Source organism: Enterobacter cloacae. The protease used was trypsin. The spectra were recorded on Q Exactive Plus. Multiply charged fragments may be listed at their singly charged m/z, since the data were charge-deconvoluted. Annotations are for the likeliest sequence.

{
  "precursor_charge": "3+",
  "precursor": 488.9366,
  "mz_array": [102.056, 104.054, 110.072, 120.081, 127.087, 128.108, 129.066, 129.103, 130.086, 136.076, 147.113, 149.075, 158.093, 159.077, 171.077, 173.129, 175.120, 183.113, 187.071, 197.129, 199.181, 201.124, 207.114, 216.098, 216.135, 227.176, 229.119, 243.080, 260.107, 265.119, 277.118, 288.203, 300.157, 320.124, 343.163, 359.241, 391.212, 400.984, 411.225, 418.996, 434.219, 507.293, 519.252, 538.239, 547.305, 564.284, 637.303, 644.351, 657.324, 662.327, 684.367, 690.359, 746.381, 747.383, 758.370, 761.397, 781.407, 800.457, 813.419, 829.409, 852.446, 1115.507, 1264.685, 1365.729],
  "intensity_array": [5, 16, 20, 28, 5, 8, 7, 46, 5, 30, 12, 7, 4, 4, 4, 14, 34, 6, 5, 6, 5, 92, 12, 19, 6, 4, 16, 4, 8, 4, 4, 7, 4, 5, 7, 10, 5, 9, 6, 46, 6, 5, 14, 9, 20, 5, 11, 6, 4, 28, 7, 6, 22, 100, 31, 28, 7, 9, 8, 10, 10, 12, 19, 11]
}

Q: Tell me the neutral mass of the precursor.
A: It is 1463.788 Da, since (m/z − 1.00728) × 3 gives that value.

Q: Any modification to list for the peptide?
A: No.

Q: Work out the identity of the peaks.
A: 147.113 y1+ | 507.293 y4+ | 644.351 y5+ | 781.407 y6+ | 391.212 y6++ | 852.446 y7+ | 1264.685 y11+ | 1365.729 y12+ | 201.124 b2+ | 411.225 b8++ | 129.103 y1-H2O+ | 130.086 y1-NH3+ | 183.113 b2-H2O+ | 173.129 a2+ | 300.157 int(GEL) | 102.056 imm E | 110.072 imm H | 120.081 imm F

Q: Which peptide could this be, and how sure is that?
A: VTGELIAHHFVNK (firm)